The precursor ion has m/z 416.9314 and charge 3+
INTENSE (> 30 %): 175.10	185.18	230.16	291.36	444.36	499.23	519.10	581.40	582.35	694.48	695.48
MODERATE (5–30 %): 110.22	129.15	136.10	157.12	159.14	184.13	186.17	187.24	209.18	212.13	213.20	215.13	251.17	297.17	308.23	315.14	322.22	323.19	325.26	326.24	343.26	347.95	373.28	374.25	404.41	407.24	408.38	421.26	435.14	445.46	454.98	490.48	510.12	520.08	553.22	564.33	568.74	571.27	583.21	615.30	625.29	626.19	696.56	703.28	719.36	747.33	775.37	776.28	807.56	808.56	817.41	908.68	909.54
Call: LVGATILHAVVR (0.99)
Mods: none; Chemical formula: C57H101N17O14; Theoretical neutral mass: 1247.7714 Da; Error: +0.8 ppm; Bonds covered: 9 of 11; Order taken from the database: L1-V2
Assigned peaks:
110.22 immonium H
157.12 y1-H2O+
175.10 y1+
185.18 a2+
187.24 y3++
213.20 b2+
291.36 y5++
347.95 y6++
373.28 y3+
404.41 y7++
444.36 y4+
445.46 y4+ iso1
454.98 y8++
490.48 y9++
519.10 y10++
564.33 y5-NH3+
581.40 y5+
582.35 y5+ iso1
694.48 y6+
695.48 y6+ iso1
807.56 y7+
908.68 y8+
909.54 y8+ iso1

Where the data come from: Cleavage enzyme: trypsin. The instrument in this experiment was Orbitrap Fusion; ions were fragmented by HCD. The fragment scans are low resolution (about ±0.5 m/z).